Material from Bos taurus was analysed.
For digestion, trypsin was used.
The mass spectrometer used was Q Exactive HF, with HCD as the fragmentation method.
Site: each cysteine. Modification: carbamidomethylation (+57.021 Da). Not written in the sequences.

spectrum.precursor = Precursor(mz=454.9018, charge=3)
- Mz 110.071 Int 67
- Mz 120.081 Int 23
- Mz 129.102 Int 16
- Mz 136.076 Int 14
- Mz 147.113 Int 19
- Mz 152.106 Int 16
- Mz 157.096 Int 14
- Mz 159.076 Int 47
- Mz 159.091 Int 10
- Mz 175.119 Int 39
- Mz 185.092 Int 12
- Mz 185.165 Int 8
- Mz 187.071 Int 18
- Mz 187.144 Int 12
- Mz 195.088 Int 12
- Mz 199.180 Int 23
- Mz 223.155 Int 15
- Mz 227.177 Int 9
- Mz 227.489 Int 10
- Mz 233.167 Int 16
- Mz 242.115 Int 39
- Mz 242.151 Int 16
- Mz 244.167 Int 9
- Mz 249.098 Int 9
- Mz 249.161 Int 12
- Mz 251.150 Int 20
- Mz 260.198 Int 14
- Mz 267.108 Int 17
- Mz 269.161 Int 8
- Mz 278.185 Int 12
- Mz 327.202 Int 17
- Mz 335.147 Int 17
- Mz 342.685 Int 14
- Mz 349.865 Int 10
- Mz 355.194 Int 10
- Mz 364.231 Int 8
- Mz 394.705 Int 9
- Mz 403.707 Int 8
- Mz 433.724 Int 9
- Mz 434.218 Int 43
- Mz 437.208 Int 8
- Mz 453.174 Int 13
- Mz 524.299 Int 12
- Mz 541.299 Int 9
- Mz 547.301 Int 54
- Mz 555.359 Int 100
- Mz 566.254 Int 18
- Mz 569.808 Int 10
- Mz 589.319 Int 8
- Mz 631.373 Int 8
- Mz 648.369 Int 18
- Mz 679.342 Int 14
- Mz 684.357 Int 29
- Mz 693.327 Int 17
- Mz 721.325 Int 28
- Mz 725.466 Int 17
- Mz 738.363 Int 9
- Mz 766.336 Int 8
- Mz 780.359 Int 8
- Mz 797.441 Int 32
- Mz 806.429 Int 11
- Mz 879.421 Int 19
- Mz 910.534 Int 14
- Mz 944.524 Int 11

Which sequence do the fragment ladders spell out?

Converting the precursor at m/z 454.9018 (3+) to neutral mass gives 1361.684 Da.

y-ion series, C-terminus onward, starting at 19.018 (water plus a proton):
y1 175.119: +156.101 = R
y2 335.147: +160.028 = C(+57.02)
y3 434.218: +99.071 = V
y4 547.301: +113.083 = L/I
y5 684.357: +137.056 = H
y6 797.441: +113.084 = L/I
y7 910.534: +113.093 = L/I
Subtract the last y ion from the whole peptide (MH+): 452.16 = a gap, not read here

b series from the N-terminal end, starting value H+ (1.007):
b 187.071: +186.064 = tentatively W, or A + D, or E + G, order unknown
b 453.174: +266.103 = tentatively E + H, order unknown
b 566.254: +113.080 = L/I
b 679.342: +113.088 = L/I

These steps get as far as <186.064><266.103>LLHLVCR, leaving the gaps open. L is written for L/I.

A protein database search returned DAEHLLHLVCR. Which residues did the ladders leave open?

DA accounts for the 186.064 gap (calc. 186.064).
EH accounts for the 266.103 gap (calc. 266.102).
Its calculated mass is 1361.687 Da, and the precursor gives 1361.684.

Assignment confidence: 0.99
Ions assigned:
- y1+, 175.12
- y2+, 335.15
- y3+, 434.22
- y4+, 547.30
- y5+, 684.36
- y5++, 342.69
- y6+, 797.44
- y7+, 910.53
- y8++, 524.30
- y8+++, 349.87
- b2+, 187.07
- b4+, 453.17
- b5+, 566.25
- b6+, 679.34
- a2+, 159.08
- int HLL, 364.23
- immonium H, 110.07